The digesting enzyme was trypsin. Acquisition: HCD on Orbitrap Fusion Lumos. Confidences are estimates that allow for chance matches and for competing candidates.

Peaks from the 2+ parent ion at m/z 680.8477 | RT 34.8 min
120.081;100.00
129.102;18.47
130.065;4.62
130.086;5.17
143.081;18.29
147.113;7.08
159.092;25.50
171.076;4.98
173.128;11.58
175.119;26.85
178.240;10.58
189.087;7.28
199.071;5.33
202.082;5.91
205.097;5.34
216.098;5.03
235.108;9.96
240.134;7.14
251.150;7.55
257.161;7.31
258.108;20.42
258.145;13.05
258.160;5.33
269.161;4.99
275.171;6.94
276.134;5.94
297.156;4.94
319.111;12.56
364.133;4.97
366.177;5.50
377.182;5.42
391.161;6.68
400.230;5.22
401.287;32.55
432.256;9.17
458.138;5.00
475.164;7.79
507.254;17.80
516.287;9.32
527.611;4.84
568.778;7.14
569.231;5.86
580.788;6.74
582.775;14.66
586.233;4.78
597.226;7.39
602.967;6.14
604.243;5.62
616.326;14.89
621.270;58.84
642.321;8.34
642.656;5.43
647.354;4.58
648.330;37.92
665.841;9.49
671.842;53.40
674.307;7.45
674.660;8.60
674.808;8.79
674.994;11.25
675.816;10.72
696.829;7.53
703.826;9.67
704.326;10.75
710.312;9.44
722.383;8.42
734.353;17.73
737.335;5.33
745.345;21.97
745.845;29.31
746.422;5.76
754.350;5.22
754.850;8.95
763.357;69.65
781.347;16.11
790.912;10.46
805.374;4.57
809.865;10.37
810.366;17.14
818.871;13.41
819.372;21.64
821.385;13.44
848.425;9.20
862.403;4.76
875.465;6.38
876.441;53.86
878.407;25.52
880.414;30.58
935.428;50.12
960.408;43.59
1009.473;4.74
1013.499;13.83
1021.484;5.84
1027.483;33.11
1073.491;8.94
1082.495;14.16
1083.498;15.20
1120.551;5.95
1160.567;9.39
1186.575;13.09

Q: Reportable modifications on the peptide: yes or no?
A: None.

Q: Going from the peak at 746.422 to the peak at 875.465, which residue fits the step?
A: Peak-to-peak difference 129.043; matches glutamate (E), residue mass 129.043.

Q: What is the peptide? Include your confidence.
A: EAEREVMDLLR (99%)

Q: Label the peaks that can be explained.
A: 175.119: y1+ | 401.287: y3+ | 516.287: y8++ | 616.326: y10++ | 647.354: y5+ | 671.842: p-H2O++ | 746.422: y6+ | 875.465: y7+ | 960.408: b8+ | 1073.491: b9+ | 1186.575: b10+